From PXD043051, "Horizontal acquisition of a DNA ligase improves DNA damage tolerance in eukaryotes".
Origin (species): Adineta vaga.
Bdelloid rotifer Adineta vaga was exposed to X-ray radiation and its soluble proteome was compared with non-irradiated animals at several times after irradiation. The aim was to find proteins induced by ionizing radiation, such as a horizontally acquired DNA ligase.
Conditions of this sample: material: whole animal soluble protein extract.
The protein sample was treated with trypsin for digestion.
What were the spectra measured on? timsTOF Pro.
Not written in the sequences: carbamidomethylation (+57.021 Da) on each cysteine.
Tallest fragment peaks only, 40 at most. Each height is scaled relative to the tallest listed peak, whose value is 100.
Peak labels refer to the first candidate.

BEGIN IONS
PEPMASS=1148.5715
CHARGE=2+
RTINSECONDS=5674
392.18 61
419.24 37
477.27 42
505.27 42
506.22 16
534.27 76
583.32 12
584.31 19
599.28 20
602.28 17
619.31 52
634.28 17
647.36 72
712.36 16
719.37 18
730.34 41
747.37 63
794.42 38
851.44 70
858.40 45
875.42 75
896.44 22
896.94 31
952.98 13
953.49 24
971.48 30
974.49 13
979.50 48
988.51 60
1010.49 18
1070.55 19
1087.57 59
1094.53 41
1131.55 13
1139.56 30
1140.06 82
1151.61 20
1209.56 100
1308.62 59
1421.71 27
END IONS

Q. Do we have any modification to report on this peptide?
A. None.

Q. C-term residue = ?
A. R = arginine.

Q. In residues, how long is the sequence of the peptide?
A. Residues: 19.

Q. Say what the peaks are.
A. 419.24 -> y3 +MLR; 534.27 -> y4 +D; 647.36 -> y5 +L; 794.42 -> y6 +F; 851.44 -> y7 +G; 979.50 -> y8 +Q; 1094.53 -> y9 +D; 1209.56 -> y10 +D; 1308.62 -> y11 +V; 1421.71 -> y12 +L; 896.44 -> y15++ +NQQ; 952.98 -> y16++ +I; 1010.49 -> y17++ +D; 392.18 -> b3 +LYD; 505.27 -> b4 +I; 619.31 -> b5 +N; 747.37 -> b6 +Q; 875.42 -> b7 +Q; 988.51 -> b8 +L; 1087.57 -> b9 +V; 602.28 -> b5-NH3; 730.34 -> b6-NH3; 858.40 -> b7-NH3; 971.48 -> b8-NH3; 1070.55 -> b9-NH3; 477.27 -> a4; 719.37 -> a6; 1139.56 -> precursor-H2O++; 1140.06 -> precursor-NH3++; 506.22 -> int YDIN; 896.94 -> y15++ isotope; 953.49 -> y16++ isotope

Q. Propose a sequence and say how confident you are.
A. LYDINQQLVDDQGFLDMLR
P(correct): 99%

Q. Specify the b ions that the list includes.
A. b3, b4, b5, b6, b7, b8 and b9.

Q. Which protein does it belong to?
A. AP complex subunit beta (XAT740_LOCUS27647, A0A815BT83, Adineta ricciae), residues 144 to 162; number of other genes with the same peptide: 20.

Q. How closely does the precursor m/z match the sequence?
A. The mass error is +3.4 ppm, as the calculated m/z is 1148.5675.

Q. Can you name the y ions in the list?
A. y3, y4, y5, y6, y7, y8, y9, y10, y11, y12, y15, y16 and y17.